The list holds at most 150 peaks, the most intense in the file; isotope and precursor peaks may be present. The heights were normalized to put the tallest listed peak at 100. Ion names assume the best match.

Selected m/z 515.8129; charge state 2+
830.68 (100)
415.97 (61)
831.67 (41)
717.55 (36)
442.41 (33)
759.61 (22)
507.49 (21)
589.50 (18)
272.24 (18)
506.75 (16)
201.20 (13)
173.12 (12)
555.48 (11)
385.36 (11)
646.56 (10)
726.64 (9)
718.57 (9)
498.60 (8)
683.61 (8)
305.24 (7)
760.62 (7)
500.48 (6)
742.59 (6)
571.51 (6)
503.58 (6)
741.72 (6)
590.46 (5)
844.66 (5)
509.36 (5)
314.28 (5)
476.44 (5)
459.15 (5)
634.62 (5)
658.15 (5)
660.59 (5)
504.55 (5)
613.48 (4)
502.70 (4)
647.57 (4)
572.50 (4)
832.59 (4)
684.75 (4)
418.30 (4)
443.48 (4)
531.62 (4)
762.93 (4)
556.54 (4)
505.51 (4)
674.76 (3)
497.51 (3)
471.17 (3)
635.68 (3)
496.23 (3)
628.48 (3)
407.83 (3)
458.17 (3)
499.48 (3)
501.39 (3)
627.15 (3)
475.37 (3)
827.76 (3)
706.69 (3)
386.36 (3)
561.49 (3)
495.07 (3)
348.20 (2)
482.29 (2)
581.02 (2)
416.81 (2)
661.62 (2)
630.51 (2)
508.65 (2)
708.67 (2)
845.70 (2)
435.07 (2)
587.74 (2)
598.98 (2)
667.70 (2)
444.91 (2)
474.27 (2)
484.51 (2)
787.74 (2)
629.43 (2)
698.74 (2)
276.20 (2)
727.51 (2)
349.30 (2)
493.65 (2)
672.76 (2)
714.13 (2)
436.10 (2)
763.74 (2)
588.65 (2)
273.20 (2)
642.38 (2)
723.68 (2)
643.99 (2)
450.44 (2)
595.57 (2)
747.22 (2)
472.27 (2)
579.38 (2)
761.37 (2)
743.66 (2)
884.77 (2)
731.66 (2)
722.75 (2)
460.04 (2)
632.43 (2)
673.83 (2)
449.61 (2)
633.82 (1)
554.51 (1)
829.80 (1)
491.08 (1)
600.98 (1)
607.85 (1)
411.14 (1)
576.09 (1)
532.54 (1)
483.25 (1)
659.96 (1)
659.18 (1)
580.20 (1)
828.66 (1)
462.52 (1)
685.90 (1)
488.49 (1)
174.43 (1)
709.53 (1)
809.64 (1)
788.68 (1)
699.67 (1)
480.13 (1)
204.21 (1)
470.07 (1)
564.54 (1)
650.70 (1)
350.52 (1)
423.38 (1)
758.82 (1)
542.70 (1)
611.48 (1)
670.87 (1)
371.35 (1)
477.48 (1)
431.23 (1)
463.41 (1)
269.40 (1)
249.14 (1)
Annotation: 305.24 y3; 418.30 y4; 660.59 y6; 717.55 y7; 830.68 y8; 415.97 y8(2+); 201.20 b2; 314.28 b3; 500.48 b5; 613.48 b6; 726.64 b7; 827.76 b8; 173.12 a2; 506.75 p-18(2+); 501.39 b5+i; 661.62 y6+i; 718.57 y7+i; 727.51 b7+i; 828.66 b8+i; 831.67 y8+i
Peptide call: SIIGELITGK, confident, 99%
Modified residues: none
Error: +4.1 ppm
Share of listed intensity explained: 43%
Measured neutral mass: 1029.611 Da
Peptide ends: one end was not made by the enzyme

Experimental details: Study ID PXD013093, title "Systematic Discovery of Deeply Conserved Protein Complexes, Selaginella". Source organism: Selaginella moellendorffii. Sample details: run type: fraction series; material: green tissue; extract: native protein extract, size exclusion chromatography; fraction: SEC fraction 23. Protein digestion was performed with trypsin. Instrument: Orbitrap Fusion Lumos. Low-resolution MS/MS; allow 0.5 m/z on fragment masses.